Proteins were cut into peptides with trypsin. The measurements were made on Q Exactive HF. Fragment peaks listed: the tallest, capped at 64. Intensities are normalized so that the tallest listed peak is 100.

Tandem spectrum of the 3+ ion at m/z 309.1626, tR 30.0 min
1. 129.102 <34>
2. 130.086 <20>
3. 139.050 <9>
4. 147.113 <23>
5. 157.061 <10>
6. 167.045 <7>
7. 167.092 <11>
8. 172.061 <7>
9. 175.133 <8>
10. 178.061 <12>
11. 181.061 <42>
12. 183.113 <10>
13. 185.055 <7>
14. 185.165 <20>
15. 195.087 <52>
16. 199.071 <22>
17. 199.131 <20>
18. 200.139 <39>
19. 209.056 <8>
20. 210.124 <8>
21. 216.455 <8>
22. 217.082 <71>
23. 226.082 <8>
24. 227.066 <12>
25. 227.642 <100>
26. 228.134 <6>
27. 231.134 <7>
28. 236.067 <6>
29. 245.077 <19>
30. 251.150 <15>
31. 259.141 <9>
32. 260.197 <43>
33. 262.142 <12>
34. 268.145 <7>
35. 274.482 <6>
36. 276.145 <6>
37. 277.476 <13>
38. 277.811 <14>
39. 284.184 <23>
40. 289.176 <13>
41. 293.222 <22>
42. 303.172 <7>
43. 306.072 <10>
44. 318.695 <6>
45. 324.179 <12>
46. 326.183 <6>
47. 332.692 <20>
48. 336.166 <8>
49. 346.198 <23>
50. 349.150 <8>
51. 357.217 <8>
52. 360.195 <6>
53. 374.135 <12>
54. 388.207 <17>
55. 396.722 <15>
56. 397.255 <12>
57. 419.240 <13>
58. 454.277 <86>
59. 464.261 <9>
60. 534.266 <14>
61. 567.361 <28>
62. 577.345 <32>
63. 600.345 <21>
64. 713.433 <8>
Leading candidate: DENLGHLK
Conf.: 99%
Alternative assignments: none
Modified residues: none
Molecular formula: C39H64N12O14
Calculated mass: 924.4665 Da
Precursor mass error: -0.6 ppm
Bonds covered: 6 of 7
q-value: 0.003
Neutral mass: 924.466 Da
Residues whose order the peaks leave open: D1-E2
What each peak is:
- 147.113: y1
- 260.197: y2
- 397.255: y3
- 199.131: y3²⁺
- 454.277: y4
- 227.642: y4²⁺
- 567.361: y5
- 284.184: y5²⁺
- 245.077: b2
- 129.102: y1-H2O
- 130.086: y1-NH3
- 332.692: y6-NH3²⁺
- 396.722: y7-H2O²⁺
- 227.066: b2-H2O
- 217.082: a2
- 167.092: int(GH-CO)
- 195.087: int(GH)
- 200.139: int(NL-CO)
- 228.134: int(NL)
- 251.150: int(HL)